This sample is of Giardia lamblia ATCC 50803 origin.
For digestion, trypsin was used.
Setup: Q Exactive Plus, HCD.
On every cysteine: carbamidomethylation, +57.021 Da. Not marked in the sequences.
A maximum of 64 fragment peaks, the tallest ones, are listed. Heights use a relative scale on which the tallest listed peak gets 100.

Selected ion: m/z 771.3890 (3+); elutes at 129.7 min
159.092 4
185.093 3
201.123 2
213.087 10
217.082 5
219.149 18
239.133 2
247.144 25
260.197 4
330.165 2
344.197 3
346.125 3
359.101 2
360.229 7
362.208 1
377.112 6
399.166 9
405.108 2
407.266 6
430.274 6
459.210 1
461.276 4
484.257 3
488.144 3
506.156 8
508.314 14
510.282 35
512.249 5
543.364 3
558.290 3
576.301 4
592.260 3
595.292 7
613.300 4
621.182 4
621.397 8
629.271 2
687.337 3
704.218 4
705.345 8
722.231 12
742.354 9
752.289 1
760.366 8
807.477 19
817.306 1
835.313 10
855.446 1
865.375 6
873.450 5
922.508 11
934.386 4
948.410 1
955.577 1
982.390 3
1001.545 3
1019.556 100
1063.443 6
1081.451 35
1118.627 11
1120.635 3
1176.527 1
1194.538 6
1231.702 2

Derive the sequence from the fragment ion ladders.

The uncharged mass of the precursor at m/z 771.3890 (3+) is 2311.145 Da.

We read the y series from the C-terminus, starting from water plus a proton (19.018):
y2 260.197: +241.179 = a gap that fits K + L/I (order open)
y3 407.266: +147.069 = F
y4 508.314: +101.048 = T
y5 621.397: +113.083 = L/I
y6 807.477: +186.080 = W
y7 922.508: +115.031 = D
y8 1019.556: +97.048 = P
y9 1118.627: +99.071 = V
y10 1231.702: +113.075 = L/I
Delta mass, final y ion to intact peptide (MH+): 1080.45 = an unassigned stretch

b series, read from the N-terminus, beginning at a proton (1.007):
b2 247.144: +246.137 = a gap that fits F + V (order open)
b3 360.229: +113.085 = L/I
b4 461.276: +101.047 = T
b5 576.301: +115.025 = D
b6 705.345: +129.044 = E
b7 865.375: +160.030 = C(+57.02)
b9 1081.451: +216.076 = a gap that fits D + T, or E + S (order open)
b10 1194.538: +113.087 = L/I

What the steps support is <246.137>LTDEC<216.076>LVPDWLTF<241.179>; they leave the rest open. Mass does not tell L from I, so L stands for either.

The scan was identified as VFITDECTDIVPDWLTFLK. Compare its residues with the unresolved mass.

VF accounts for the 246.137 gap (calc. 246.137).
TD accounts for the 216.076 gap (calc. 216.075).
LK accounts for the 241.179 gap (calc. 241.179).
Whole peptide: calculated 2311.145 Da, measured 2311.145.

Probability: 99%
Marked peaks:
159.09 W immonium
185.09 internal PD-CO
213.09 internal PD
217.08 internal TD
219.15 a2
247.14 b2
260.20 y2
330.17 internal ITD
344.20 internal FIT-H2O
346.13 internal TDE
359.10 internal CTD-H2O
360.23 b3
362.21 internal FIT
377.11 internal CTD
399.17 internal PDW
405.11 internal DEC
407.27 y3
459.21 internal ITDE
461.28 b4
506.16 internal TDEC
508.31 y4
510.28 y8(2+)
512.25 internal PDWL
558.29 b5-H2O
576.30 b5
613.30 internal PDWLT
621.40 y5
687.34 b6-H2O
705.35 b6
760.37 internal PDWLTF
807.48 y6
865.38 b7
922.51 y7
948.41 b8-H2O
1001.55 y8-H2O
1019.56 y8
1063.44 b9-H2O
1081.45 b9
1118.63 y9
1176.53 b10-H2O
1194.54 b10
1231.70 y10